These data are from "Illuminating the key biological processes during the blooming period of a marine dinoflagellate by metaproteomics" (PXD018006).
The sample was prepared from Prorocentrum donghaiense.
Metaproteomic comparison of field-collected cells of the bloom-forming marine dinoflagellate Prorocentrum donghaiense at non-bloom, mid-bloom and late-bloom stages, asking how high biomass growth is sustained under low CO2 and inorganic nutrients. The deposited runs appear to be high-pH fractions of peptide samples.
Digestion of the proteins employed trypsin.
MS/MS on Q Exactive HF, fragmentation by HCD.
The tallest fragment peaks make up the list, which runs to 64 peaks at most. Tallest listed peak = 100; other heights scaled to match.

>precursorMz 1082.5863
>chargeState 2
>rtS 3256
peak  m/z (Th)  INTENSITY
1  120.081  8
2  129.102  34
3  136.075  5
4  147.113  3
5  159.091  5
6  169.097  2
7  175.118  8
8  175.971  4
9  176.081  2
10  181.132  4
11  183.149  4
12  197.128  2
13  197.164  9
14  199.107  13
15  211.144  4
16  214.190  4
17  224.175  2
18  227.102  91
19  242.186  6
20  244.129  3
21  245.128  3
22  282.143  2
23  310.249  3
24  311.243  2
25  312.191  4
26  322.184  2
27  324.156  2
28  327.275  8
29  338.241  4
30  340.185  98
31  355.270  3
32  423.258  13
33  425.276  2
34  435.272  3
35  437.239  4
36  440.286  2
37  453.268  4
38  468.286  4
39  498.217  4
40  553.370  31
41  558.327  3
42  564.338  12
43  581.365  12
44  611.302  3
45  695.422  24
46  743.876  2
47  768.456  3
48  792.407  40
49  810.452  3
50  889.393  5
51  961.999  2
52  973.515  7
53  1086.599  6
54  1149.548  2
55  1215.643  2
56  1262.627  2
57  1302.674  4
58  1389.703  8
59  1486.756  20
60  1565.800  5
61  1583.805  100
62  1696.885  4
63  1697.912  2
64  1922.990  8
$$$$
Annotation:
ion	m/z
y13	1583.805
internal IPE	340.185
internal PE	227.102
y13(2+)	792.407
a5	553.370
y5	695.422
y12	1486.756
internal PE-28	199.107
b5	581.365
b5-17	564.338
y1	175.118
Imm-F	120.081
y11	1389.703
y16	1922.990
y7	973.515
y8	1086.599
b2	242.186
y13-18	1565.800
Imm-Y	136.075
a2	214.190
internal PEIP	437.239
b4	468.286
internal IP	211.144
y10	1302.674
internal PPSSE	498.217
internal IPEI	453.268
y14	1696.885
internal IP-28	183.149
y3	435.272
y6	810.452
internal PPSSEI	611.302
y2	322.184
a4	440.286
y9	1215.643
internal PPS	282.143
y16(2+)	961.999
y12(2+)	743.876
b2-18	224.175
a3	311.243
Likeliest peptide: KIPEIPPSSEIYDFIIFR [99%]
Molecular formula: C104H158N22O28; Error: -1.6 ppm; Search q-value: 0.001; Precursor neutral mass: 2163.158 Da; Stretches of unproven order: K1-I2, P3-E4, F14-I15